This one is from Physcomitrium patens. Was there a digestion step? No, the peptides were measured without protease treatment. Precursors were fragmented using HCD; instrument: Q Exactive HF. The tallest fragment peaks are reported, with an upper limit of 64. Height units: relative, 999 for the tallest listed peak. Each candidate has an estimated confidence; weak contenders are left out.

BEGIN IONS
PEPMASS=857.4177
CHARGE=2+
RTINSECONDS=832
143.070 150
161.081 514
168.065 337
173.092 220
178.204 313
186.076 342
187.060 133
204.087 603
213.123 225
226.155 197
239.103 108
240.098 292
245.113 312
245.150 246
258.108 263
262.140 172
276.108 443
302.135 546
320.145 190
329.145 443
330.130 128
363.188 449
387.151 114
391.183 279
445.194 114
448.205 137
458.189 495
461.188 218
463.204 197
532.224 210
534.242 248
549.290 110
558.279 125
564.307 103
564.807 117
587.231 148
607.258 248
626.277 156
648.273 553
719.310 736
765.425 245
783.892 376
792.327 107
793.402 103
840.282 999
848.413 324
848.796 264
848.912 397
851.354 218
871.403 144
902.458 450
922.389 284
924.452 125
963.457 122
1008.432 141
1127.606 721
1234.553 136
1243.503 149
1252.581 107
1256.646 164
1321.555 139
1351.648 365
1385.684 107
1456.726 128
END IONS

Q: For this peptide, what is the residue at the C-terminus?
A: Glutamate, written E.

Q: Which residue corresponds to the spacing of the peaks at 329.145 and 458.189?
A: The spacing of 129.044 matches glutamate (E), whose residue mass is 129.043.

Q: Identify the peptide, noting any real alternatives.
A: (+42.01)-SQAEEPKPQQSVKSE (very high)

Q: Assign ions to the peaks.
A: 240.098 (b2-H2O); 258.108 (b2); 329.145 (b3); 330.130 (AEE internal); 363.188 (y3); 458.189 (b4); 549.290 (y5); 564.307 (y10++); 564.807 (y10++ 13C); 587.231 (b5); 783.892 (b14++); 848.413 (p-H2O++); 848.912 (p-NH3++); 902.458 (y8); 1127.606 (y10); 1252.581 (b11); 1256.646 (y11); 1351.648 (b12); 1385.684 (y12); 1456.726 (y13)